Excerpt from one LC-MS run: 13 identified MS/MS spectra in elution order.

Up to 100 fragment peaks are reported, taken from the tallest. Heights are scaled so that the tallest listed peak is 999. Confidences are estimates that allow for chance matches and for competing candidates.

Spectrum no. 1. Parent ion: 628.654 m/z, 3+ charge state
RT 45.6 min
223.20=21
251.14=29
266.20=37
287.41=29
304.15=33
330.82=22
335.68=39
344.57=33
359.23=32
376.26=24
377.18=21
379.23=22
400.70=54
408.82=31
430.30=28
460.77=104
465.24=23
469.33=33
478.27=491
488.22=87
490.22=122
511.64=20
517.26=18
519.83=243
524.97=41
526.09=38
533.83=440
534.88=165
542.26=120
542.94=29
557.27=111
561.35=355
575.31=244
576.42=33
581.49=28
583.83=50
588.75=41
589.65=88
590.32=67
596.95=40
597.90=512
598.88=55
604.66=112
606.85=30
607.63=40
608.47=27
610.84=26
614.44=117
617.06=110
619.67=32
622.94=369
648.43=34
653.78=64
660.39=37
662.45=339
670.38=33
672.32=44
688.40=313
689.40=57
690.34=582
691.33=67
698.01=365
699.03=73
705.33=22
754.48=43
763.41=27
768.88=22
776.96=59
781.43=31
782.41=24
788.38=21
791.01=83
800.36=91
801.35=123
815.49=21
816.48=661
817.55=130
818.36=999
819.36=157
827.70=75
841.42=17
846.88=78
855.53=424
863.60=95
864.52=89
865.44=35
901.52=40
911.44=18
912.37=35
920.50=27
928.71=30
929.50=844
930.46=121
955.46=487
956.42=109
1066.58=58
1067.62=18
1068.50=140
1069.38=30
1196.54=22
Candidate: [TMT6plex]-EESIQLHQEAWER
How sure: high
Formula: C79[13C]4H127N22[15N]O27; Share of listed intensity explained: 75%; Organism: Homo sapiens; Residues the ladder does not order: none
Fragment annotation: 304.15 is y2 +ER; 490.22 is y3 +W; 561.35 is y4 +A; 690.34 is y5 +E; 818.36 is y6 +Q; 955.46 is y7 +H; 478.27 is y7++; 1068.50 is y8 +L; 1196.54 is y9 +Q; 763.41 is y12++ +ESI; 359.23 is b1 +[TMT6plex]-E; 488.22 is b2 +E; 575.31 is b3 +S; 688.40 is b4 +I; 816.48 is b5 +Q; 929.50 is b6 +L; 465.24 is b6++; 1066.58 is b7 +H; 533.83 is b7++; 597.90 is b8++ +Q; 662.45 is b9++ +E; 698.01 is b10++ +A; 791.01 is b11++ +W; 855.53 is b12++ +E; 672.32 is y5-H2O; 800.36 is y6-H2O; 801.35 is y6-NH3; 557.27 is b3-H2O; 670.38 is b4-H2O; 622.94 is prec-H2O+++; 576.42 is b3 13C; 689.40 is b4 13C; 691.33 is y5 13C; 817.55 is b5 13C; 819.36 is y6 13C; 930.46 is b6 13C; 956.42 is y7 13C; 1067.62 is b7 13C; 1069.38 is y8 13C

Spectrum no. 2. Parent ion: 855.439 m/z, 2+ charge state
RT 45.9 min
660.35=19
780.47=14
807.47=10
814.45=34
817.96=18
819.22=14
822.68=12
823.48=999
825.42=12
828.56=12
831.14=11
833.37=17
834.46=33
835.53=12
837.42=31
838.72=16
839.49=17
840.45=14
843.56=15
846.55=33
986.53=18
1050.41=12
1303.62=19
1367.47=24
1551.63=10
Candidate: [TMT6plex]-ITSEM[Oxidation]GSASQANIR
How sure: fairly high
Formula: C66[13C]4H121N20[15N]O26S; Share of listed intensity explained: 2%; Organism: Homo sapiens; Residues the ladder does not order: T2-R14
Fragment annotation: 1367.47 is y13

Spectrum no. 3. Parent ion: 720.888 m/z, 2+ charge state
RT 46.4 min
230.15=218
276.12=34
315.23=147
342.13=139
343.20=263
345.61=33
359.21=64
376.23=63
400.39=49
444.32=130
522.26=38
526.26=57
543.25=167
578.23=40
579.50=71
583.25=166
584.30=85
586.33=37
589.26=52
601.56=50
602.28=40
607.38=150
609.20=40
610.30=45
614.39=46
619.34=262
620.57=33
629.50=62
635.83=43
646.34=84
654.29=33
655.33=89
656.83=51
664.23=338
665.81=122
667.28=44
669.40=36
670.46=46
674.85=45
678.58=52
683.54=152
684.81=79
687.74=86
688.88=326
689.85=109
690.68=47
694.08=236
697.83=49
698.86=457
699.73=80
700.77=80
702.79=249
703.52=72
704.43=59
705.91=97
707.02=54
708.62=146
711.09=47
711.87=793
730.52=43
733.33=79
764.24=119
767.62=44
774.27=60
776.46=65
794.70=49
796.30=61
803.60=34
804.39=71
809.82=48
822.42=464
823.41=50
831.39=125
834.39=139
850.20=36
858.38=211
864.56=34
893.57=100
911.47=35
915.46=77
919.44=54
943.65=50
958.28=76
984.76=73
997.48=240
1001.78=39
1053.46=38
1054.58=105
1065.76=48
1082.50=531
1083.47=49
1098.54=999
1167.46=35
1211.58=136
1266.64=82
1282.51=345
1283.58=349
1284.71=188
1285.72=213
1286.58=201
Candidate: [TMT6plex]-ITYTNPYPSR
How sure: high
Formula: C63[13C]4H102N15[15N]O19; Share of listed intensity explained: 39%; Organism: Homo sapiens; Residues the ladder does not order: P8-S9
Fragment annotation: 359.21 is y3 +PSR; 522.26 is y4 +Y; 619.34 is y5 +P; 733.33 is y6 +N; 834.39 is y7 +T; 997.48 is y8 +Y; 1098.54 is y9 +T; 343.20 is b1 +[TMT6plex]-I; 444.32 is b2 +T; 607.38 is b3 +Y; 822.42 is b5 +TN; 919.44 is b6 +P; 1082.50 is b7 +Y; 1266.64 is b9 +PS; 342.13 is y3-NH3; 602.28 is y5-NH3; 589.26 is b3-H2O; 804.39 is b5-H2O; 315.23 is a1; 1054.58 is a7; 711.87 is prec-H2O++; 823.41 is b5 13C; 1083.47 is b7 13C

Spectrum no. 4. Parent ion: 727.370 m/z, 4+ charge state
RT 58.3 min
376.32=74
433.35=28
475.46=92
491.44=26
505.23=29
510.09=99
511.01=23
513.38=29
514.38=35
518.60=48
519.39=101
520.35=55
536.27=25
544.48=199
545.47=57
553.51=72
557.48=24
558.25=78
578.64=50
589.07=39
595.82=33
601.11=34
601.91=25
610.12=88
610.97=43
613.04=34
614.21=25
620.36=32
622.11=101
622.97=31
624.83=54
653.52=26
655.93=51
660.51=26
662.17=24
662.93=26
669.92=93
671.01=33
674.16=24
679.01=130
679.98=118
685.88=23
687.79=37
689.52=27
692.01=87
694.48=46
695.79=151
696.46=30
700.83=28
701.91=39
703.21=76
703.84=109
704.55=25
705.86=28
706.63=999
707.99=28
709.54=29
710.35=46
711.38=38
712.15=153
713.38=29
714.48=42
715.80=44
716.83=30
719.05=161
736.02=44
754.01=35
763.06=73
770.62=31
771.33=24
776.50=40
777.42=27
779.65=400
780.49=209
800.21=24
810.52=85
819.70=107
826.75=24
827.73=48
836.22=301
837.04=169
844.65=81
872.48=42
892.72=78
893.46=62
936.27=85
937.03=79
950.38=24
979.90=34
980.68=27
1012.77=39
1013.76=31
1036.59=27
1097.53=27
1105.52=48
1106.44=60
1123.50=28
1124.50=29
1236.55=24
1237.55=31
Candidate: [TMT6plex]-FQSENNSSLISLDSHSSETTHK[TMT6plex]
How sure: high
Formula: C117[13C]8H198N32[15N]2O45; Share of listed intensity explained: 20%; Organism: Homo sapiens; Residues the ladder does not order: F1-Q2, S3-N6, L12-D13, S14-T20
Fragment annotation: 376.32 is y1 +K[TMT6plex]; 513.38 is y2 +H; 622.11 is y9++; 779.65 is y12++ +SLD; 836.22 is y13++ +I; 505.23 is b2 +[TMT6plex]-FQ; 475.46 is b6++; 1123.50 is b8 +SS; 1236.55 is b9 +L; 719.05 is b11++ +IS; 844.65 is y5 or b21+++; 936.27 is y15++ or b15-H2O++

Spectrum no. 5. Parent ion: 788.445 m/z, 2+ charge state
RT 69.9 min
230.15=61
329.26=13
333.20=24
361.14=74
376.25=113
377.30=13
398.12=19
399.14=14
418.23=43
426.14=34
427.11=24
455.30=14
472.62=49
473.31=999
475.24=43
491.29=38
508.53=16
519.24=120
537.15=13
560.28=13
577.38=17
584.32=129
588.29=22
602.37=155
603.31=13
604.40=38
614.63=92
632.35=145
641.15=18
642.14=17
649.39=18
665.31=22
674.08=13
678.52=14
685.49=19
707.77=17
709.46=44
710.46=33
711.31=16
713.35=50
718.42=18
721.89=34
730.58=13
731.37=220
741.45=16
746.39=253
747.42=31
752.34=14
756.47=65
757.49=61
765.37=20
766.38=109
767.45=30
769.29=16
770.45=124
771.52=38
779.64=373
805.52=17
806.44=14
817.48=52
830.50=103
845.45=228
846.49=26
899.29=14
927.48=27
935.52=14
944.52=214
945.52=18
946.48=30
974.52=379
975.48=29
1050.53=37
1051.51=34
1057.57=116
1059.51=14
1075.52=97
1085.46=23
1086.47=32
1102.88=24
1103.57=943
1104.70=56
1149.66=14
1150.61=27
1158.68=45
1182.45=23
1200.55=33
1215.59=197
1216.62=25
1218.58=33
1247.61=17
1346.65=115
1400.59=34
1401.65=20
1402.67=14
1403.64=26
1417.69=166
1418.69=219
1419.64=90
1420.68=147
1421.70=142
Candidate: [TMT6plex]-MGTLNVEEPK[TMT6plex]
How sure: high
Formula: C63[13C]8H120N14[15N]2O21S; Share of listed intensity explained: 69%; Organism: Homo sapiens; Residues the ladder does not order: none
Fragment annotation: 376.25 is y1 +K[TMT6plex]; 473.31 is y2 +P; 602.37 is y3 +E; 731.37 is y4 +E; 830.50 is y5 +V; 944.52 is y6 +N; 1057.57 is y7 +L; 1158.68 is y8 +T; 1215.59 is y9 +G; 361.14 is b1 +[TMT6plex]-M; 418.23 is b2 +G; 519.24 is b3 +T; 632.35 is b4 +L; 746.39 is b5 +N; 845.45 is b6 +V; 974.52 is b7 +E; 1103.57 is b8 +E; 1200.55 is b9 +P; 584.32 is y3-H2O; 713.35 is y4-H2O; 927.48 is y6-NH3; 1085.46 is b8-H2O; 1086.47 is b8-NH3; 333.20 is a1; 491.29 is a3; 604.40 is a4; 817.48 is a6; 946.48 is a7; 1075.52 is a8; 779.64 is prec-H2O++; 377.30 is y1 13C; 603.31 is y3 13C; 747.42 is b5 13C; 846.49 is b6 13C; 945.52 is y6 13C; 975.48 is b7 13C; 1104.70 is b8 13C; 1216.62 is y9 13C

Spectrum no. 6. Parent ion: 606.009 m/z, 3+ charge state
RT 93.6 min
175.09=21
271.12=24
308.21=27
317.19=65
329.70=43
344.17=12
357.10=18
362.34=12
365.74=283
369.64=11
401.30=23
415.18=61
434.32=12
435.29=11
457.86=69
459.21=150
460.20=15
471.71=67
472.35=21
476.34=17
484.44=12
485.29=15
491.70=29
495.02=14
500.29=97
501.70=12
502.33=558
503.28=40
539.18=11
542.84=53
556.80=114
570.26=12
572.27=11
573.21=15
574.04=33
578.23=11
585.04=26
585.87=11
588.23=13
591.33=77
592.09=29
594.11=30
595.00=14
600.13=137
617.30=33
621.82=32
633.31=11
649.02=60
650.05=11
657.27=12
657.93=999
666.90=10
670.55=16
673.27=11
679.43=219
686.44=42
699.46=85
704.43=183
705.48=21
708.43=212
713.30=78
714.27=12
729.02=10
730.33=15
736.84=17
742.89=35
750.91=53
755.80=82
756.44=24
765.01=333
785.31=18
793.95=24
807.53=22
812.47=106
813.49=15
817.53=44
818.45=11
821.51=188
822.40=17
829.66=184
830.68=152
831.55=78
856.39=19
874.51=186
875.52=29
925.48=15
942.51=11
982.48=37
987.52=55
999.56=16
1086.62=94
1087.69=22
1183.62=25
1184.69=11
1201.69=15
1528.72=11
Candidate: [TMT6plex]-NDRDVLGISDTLIR
How sure: high
Formula: C74[13C]4H135N22[15N]O26; Share of listed intensity explained: 75%; Organism: Homo sapiens; Residues the ladder does not order: N1-D2
Fragment annotation: 175.09 is y1 +R; 401.30 is y3 +LI; 502.33 is y4 +T; 617.30 is y5 +D; 704.43 is y6 +S; 817.53 is y7 +I; 874.51 is y8 +G; 987.52 is y9 +L; 1086.62 is y10 +V; 1201.69 is y11 +D; 679.43 is y12++ +R; 459.21 is b2 +[TMT6plex]-ND; 308.21 is b3++ +R; 365.74 is b4++ +D; 415.18 is b5++ +V; 471.71 is b6++ +L; 999.56 is b7 +G; 500.29 is b7++; 556.80 is b8++ +I; 657.93 is b10++ +SD; 708.43 is b11++ +T; 765.01 is b12++ +L; 821.51 is b13++ +I; 271.12 is y2-NH3; 686.44 is y6-H2O; 1183.62 is y11-H2O; 713.30 is b4-NH3; 982.48 is b7-NH3; 591.33 is b9-H2O++; 649.02 is b10-H2O++; 699.46 is b11-H2O++; 755.80 is b12-H2O++; 812.47 is b13-H2O++ or b5-NH3; 460.20 is b2 13C; 503.28 is y4 13C; 705.48 is y6 13C; 714.27 is b4-NH3 13C; 818.45 is y7 13C; 875.52 is y8 13C; 1087.69 is y10 13C; 1184.69 is y11-H2O 13C

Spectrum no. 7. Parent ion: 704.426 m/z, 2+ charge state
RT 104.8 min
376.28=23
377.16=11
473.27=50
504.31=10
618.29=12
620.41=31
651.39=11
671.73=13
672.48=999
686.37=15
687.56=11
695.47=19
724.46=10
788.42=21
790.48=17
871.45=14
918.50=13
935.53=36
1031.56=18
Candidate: [TMT6plex]-M[Oxidation]LQGIFPK[TMT6plex]
How sure: fairly high
Formula: C60[13C]8H112N12[15N]2O15S; Share of listed intensity explained: 13%; Organism: Homo sapiens; Residues the ladder does not order: M1-Q3, G4-I5
Fragment annotation: 376.28 is y1 +K[TMT6plex]; 473.27 is y2 +P; 620.41 is y3 +F; 618.29 is b3 +[TMT6plex]-M[Oxidation]LQ; 788.42 is b5 +GI; 935.53 is b6 +F

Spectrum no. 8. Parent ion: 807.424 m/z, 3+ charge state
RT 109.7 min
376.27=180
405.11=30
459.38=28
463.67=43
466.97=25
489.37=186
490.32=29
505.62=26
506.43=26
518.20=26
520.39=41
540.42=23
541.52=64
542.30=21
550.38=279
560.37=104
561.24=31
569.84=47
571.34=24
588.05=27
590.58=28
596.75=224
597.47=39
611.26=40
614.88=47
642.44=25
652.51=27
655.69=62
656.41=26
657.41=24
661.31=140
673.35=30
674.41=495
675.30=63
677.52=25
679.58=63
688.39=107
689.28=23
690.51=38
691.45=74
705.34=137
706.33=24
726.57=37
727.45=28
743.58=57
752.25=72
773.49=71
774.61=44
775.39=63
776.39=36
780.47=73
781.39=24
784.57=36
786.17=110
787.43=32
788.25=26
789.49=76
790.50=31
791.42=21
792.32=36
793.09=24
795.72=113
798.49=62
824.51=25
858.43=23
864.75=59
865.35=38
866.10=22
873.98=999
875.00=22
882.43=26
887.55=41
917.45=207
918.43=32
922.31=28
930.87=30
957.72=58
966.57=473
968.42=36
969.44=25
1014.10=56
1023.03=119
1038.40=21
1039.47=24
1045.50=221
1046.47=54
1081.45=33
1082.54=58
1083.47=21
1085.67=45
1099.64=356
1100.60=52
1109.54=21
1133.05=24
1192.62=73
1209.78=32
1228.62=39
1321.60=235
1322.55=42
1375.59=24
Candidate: [TMT6plex]-VC[Carbamidomethyl]SEVLQM[Oxidation]EPDNVNALK[TMT6plex]
How sure: high
Formula: C97[13C]8H176N24[15N]2O34S2; Share of listed intensity explained: 65%; Organism: Homo sapiens; Residues the ladder does not order: V1-E4, V5-L6, P10-D11
Fragment annotation: 376.27 is y1 +K[TMT6plex]; 489.37 is y2 +L; 560.37 is y3 +A; 674.41 is y4 +N; 773.49 is y5 +V; 887.55 is y6 +N; 1099.64 is y8 +PD; 550.38 is y8++; 1228.62 is y9 +E; 614.88 is y9++; 688.39 is y10++ +M[Oxidation]; 858.43 is y13++ +VLQ; 705.34 is b4; 917.45 is b6 +VL; 1045.50 is b7 +Q; 1192.62 is b8 +M[Oxidation]; 596.75 is b8++; 1321.60 is b9 +E; 661.31 is b9++; 873.98 is b13++; 1023.03 is b16++ +NAL; 656.41 is y4-H2O; 966.57 is b15++ or y15++; 490.32 is y2 13C; 561.24 is y3 13C; 675.30 is y4 13C; 706.33 is b4 13C; 774.61 is y5 13C; 918.43 is b6 13C; 1100.60 is y8 13C; 1322.55 is b9 13C

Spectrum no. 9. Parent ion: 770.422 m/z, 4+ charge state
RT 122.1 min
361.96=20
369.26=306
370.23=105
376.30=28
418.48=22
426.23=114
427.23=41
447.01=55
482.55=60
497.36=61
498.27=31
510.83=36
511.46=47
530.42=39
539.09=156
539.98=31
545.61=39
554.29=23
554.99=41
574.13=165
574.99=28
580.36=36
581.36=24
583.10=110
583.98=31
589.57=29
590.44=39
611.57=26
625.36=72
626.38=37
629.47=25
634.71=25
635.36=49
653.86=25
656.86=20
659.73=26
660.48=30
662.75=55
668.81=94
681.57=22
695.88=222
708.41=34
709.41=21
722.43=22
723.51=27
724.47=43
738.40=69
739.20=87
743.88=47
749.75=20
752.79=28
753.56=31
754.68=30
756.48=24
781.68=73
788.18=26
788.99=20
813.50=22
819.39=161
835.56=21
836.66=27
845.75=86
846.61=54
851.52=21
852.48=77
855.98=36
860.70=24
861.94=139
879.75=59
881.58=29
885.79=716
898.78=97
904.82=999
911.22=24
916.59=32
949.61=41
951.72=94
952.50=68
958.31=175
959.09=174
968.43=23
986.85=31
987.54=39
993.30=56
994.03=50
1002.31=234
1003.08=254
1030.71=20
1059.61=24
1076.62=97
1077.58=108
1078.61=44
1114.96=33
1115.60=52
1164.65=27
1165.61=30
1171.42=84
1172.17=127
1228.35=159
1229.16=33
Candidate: [TMT6plex]-HELLLGAGSGPGAGQQQATPGALLQAGPPR
How sure: high
Formula: C131[13C]4H221N40[15N]O41; Share of listed intensity explained: 28%; Organism: Homo sapiens; Residues the ladder does not order: H1-L4, G6-G10, P11-A13, G14-A18, P20-A22, P28-R30
Fragment annotation: 369.26 is y3 +PPR; 426.23 is y4 +G; 497.36 is y5 +A; 625.36 is y6 +Q; 738.40 is y7 +L; 851.52 is y8 +L; 1076.62 is y11 +PGA; 539.09 is y11++; 845.75 is y17++; 958.31 is y20++ +PGA; 722.43 is b4; 835.56 is b5 +L; 1164.65 is b10; 583.10 is b10++; 695.88 is b13++ +PGA; 951.72 is b18++; 1002.31 is b19++ +T; 1171.42 is b23++; 370.23 is y3 13C; 427.23 is y4 13C; 626.38 is y6 13C

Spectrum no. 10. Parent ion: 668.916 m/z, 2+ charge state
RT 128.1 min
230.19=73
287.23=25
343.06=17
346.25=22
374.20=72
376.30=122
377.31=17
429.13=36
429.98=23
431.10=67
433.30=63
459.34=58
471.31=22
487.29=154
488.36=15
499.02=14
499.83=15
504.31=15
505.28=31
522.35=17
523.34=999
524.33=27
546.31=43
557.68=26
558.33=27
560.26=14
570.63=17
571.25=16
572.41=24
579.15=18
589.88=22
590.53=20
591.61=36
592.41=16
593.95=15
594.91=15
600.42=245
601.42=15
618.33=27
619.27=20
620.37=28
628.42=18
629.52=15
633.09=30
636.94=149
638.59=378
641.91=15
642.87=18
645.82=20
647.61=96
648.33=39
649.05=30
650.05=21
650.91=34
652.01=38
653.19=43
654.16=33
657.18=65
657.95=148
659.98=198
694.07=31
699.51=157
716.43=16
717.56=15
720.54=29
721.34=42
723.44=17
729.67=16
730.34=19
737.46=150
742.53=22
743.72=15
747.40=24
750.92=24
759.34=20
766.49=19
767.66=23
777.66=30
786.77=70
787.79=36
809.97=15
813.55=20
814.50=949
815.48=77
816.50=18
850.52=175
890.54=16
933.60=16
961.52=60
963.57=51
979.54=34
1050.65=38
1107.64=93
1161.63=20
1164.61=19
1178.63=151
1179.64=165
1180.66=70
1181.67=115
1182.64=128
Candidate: [TMT6plex]-GSILVDFK[TMT6plex]
How sure: high
Formula: C57[13C]8H107N11[15N]2O16; Share of listed intensity explained: 59%; Organism: Homo sapiens; Residues the ladder does not order: none
Fragment annotation: 376.30 is y1 +K[TMT6plex]; 523.34 is y2 +F; 638.59 is y3 +D; 737.46 is y4 +V; 850.52 is y5 +L; 963.57 is y6 +I; 1050.65 is y7 +S; 287.23 is b1 +[TMT6plex]-G; 374.20 is b2 +S; 487.29 is b3 +I; 600.42 is b4 +L; 699.51 is b5 +V; 814.50 is b6 +D; 961.52 is b7 +F; 505.28 is y2-H2O; 620.37 is y3-H2O; 346.25 is a2; 459.34 is a3; 572.41 is a4; 659.98 is prec-H2O++; 377.31 is y1 13C; 488.36 is b3 13C; 524.33 is y2 13C; 601.42 is b4 13C; 815.48 is b6 13C

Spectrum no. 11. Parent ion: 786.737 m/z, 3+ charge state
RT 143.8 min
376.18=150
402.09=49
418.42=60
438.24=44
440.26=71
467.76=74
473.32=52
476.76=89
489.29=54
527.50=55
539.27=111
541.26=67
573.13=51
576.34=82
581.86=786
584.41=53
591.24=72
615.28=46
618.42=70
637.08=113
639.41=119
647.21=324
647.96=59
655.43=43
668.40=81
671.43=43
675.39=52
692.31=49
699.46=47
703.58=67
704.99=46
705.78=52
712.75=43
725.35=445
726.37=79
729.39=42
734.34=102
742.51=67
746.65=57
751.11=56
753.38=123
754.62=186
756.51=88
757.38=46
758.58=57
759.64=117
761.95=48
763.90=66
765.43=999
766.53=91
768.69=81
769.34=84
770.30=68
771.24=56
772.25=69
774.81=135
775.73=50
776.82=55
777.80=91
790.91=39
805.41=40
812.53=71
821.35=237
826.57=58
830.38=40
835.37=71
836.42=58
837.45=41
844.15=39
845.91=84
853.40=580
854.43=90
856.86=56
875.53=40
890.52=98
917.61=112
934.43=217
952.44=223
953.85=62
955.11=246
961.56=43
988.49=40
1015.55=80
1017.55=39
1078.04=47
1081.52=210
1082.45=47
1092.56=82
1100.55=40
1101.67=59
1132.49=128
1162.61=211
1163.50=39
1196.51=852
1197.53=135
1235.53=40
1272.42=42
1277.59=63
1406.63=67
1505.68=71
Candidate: [TMT6plex]-DM[Oxidation]VTELFDPLVQGEVQHR
How sure: high
Formula: C100[13C]4H165N26[15N]O33S; Share of listed intensity explained: 48%; Organism: Homo sapiens; Residues the ladder does not order: D1-V3, L6-F7, Q16-H17
Fragment annotation: 440.26 is y3 +QHR; 539.27 is y4 +V; 668.40 is y5 +E; 725.35 is y6 +G; 853.40 is y7 +Q; 952.44 is y8 +V; 476.76 is y8++; 1162.61 is y10 +PL; 581.86 is y10++; 1277.59 is y11 +D; 639.41 is y11++; 769.34 is y13++ +LF; 591.24 is b3 +[TMT6plex]-DM[Oxidation]V; 692.31 is b4 +T; 821.35 is b5 +E; 1081.52 is b7 +LF; 1196.51 is b8 +D; 647.21 is b9++ +P; 1406.63 is b10 +L; 1505.68 is b11 +V; 753.38 is b11++; 845.91 is b13++ +QG; 1092.56 is b17++; 835.37 is y7-H2O; 726.37 is y6 13C; 854.43 is y7 13C; 1082.45 is b7 13C; 1163.50 is y10 13C; 1197.53 is b8 13C

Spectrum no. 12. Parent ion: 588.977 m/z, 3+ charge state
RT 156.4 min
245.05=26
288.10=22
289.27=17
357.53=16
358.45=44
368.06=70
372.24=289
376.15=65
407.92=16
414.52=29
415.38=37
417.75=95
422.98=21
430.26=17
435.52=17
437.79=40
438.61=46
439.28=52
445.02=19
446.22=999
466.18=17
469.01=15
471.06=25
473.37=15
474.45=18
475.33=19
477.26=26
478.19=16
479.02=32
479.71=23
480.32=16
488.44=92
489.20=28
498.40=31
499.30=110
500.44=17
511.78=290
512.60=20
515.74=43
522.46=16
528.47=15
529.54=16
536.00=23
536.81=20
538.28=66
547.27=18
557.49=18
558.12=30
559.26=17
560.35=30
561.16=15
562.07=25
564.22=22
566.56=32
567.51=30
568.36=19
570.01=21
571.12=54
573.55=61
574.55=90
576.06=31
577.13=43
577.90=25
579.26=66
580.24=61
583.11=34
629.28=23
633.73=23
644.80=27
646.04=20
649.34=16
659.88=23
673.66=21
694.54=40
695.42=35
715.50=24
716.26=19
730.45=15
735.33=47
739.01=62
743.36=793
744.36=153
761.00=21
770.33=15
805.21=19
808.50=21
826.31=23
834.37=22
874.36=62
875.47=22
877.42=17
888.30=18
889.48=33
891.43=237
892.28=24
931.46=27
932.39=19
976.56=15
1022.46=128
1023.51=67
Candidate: [TMT6plex]-C[Carbamidomethyl]VVM[Oxidation]VGMPFPNIR
How sure: high
Formula: C75[13C]4H130N19[15N]O19S3; Share of listed intensity explained: 60%; Residues the ladder does not order: C1-M4, P8-F9, P10-N11, I12-R13
Fragment annotation: 288.10 is y2 +IR; 499.30 is y4 +PN; 743.36 is y6 +PF; 372.24 is y6++; 874.36 is y7 +M; 931.46 is y8 +G; 515.74 is y9++ +V; 735.33 is b4; 834.37 is b5 +V; 417.75 is b5++; 891.43 is b6 +G; 446.22 is b6++; 1022.46 is b7 +M; 511.78 is b7++; 500.44 is y4 13C; 744.36 is y6 13C; 875.47 is y7 13C; 892.28 is b6 13C; 932.39 is y8 13C; 1023.51 is b7 13C

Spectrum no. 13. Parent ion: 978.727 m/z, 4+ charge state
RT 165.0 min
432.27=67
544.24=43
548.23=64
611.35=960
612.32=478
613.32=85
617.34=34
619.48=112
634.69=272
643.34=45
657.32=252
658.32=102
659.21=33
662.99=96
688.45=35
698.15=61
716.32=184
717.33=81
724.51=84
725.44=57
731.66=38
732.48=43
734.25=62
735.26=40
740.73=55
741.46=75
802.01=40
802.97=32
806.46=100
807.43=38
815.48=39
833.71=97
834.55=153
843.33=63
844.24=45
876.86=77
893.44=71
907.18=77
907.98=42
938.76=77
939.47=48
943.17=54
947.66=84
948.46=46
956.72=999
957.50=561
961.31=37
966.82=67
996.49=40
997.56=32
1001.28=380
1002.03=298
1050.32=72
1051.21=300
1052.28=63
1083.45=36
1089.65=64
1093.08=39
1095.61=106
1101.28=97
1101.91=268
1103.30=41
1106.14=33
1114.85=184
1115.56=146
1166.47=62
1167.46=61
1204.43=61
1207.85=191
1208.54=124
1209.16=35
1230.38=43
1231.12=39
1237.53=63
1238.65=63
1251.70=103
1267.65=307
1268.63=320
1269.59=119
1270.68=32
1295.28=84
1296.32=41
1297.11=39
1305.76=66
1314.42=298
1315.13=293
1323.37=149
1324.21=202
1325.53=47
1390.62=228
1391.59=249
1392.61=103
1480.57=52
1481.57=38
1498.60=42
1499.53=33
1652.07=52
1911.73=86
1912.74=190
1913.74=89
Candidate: [TMT6plex]-TTPNYSSGEASSSWQVPSSFESVPSSGSQLPPLER
How sure: high
Formula: C167[13C]4H260N43[15N]O61; Share of listed intensity explained: 44%; Organism: Homo sapiens; Residues the ladder does not order: T1-T2, P3-N4, S7-E9, Q15-V16, P17-V23, P24-S26, S28-Q29, P31-R35
Fragment annotation: 611.35 is y5; 724.51 is y6 +L; 939.47 is y8 +SQ; 996.49 is y9 +G; 1267.65 is y12 +PSS; 634.69 is y12++; 1001.28 is y19++; 1114.85 is y21++ +QV; 1207.85 is y22++ +W; 432.27 is b2 +[TMT6plex]-TT; 643.34 is b4 +PN; 806.46 is b5 +Y; 893.44 is b6 +S; 1166.47 is b9 +SGE; 1237.53 is b10 +A; 619.48 is b10++; 662.99 is b11++ +S; 1498.60 is b13 +SS; 1911.73 is b16 +WQV; 956.72 is b16++; 1323.37 is b23++; 834.55 is y7-H2O; 1480.57 is b13-H2O; 1314.42 is b23-H2O++; 612.32 is y5 13C; 807.43 is b5 13C; 997.56 is y9 13C; 1499.53 is b13 13C

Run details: Sample species: Homo sapiens. Sample conditions: run type: fraction series; strain: Jurkat; material: cells; health: T-cell acute lymphoblastic leukemia cell line; time: 4 hours; tmt channels: vehicle (DMSO) x3, ALV1 1 µM, ALV2 1 µM; fraction: 6. The sample was digested using trypsin. MS instrument: Orbitrap Fusion Lumos | fragmentation: CID. Fragment tolerance: 0.5 m/z.